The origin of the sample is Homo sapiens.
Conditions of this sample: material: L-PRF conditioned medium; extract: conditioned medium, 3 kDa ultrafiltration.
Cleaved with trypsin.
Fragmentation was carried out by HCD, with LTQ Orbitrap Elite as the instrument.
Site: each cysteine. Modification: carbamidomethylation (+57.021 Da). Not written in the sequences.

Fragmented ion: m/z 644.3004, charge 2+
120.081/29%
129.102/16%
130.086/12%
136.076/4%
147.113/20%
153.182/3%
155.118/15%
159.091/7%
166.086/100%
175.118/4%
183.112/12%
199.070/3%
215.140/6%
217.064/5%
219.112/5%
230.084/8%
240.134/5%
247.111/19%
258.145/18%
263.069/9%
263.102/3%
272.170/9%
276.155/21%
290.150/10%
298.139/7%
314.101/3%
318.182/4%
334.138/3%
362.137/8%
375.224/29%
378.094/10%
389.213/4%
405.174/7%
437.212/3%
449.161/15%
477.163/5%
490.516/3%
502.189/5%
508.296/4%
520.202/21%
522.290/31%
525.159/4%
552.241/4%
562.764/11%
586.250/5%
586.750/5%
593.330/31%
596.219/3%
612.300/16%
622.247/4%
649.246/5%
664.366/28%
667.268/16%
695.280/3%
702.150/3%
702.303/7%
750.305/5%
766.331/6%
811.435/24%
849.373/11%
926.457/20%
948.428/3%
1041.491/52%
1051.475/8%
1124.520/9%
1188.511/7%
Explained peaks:
- y1, 147.113
- y2, 276.155
- y3, 375.224
- y4, 522.290
- y5, 593.330
- y6, 664.366
- y7, 811.435
- y8, 926.457
- y9, 1041.491
- y10, 1188.511
- b2, 247.111
- b3, 362.137
- b4, 477.163
- b6, 695.280
- y1-H2O, 129.102
- y1-NH3, 130.086
- y2-H2O, 258.145
- y10-CH4SO, 1124.520
- y10-NH3 2+, 586.250
- b2-CH4SO, 183.112
- b3-CH4SO, 298.139
- b8-CH4SO, 849.373
- a2, 219.112
- a3, 334.138
- prec-CH4SO 2+, 612.300
- internal-M[Oxidation]D, 263.069
- internal-DF, 263.102
- internal-FAA, 290.150
- internal-AFV, 318.182
- internal-M[Oxidation]DD, 378.094
- internal-DFAA, 405.174
- imm(F), 120.081
- y10-NH3 2+ 13C, 586.750
Shortlist:
1. VM[Oxidation]DDFAAFVEK - 0.99
Chemical formula: C58H86N12O19S; Calculated monoisotopic mass: 1286.5853 Da; Precursor mass error: +0.7 ppm; Backbone bonds with an ion: 10 of 10; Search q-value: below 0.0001; From protein: Albumin (ALB, P02768); Taxon: Homo sapiens